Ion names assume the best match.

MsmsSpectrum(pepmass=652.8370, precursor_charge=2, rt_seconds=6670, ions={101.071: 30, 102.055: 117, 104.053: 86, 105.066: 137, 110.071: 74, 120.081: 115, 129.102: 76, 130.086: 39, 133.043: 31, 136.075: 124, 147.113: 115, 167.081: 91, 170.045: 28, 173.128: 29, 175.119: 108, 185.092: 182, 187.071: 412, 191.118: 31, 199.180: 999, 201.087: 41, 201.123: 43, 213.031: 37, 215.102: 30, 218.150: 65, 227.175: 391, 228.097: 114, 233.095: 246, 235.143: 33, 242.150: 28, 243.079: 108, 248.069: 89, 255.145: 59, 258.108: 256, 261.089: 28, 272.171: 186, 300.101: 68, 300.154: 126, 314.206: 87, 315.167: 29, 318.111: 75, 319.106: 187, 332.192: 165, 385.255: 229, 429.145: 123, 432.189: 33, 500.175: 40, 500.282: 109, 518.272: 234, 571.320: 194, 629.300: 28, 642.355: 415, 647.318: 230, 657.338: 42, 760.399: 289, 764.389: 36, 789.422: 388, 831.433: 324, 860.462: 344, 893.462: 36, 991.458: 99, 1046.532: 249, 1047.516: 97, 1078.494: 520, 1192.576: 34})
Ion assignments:
imm. E	102.055
y1-H2O	129.102
y1-NH3	130.086
imm. C(cam)	133.043
y1	147.113
a2	199.180
y2-NH3	201.123
y2	218.150
b2	227.175
b3	314.206
y3-NH3	315.167
internal SC(cam)A	319.106
y3	332.192
internal LSC(cam)A	432.189
y4	518.272
y5-H2O	629.300
y5	647.318
y6	760.399
y7	831.433
y8	991.458
y9	1078.494
ID: LLSC(cam)ALEWNAK
ID confidence: confident, 99%
Modifications: carbamidomethylation on C4
Elemental formula: C58H93N15O17S
Monoisotopic mass: 1303.6595 Da
Explained intensity: 44%
Species: Homo sapiens
Observed mass: 1303.659 Da
Order taken from the database: none

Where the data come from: The analysed material came from Homo sapiens. Recorded for this sample: strain: K562; treatment: none (nuclear proteome); extract: nuclear extract, FASP digest; method: label-free, SAX fractionation; fraction: SAX pH 6. For these spectra the fragmentation method was HCD.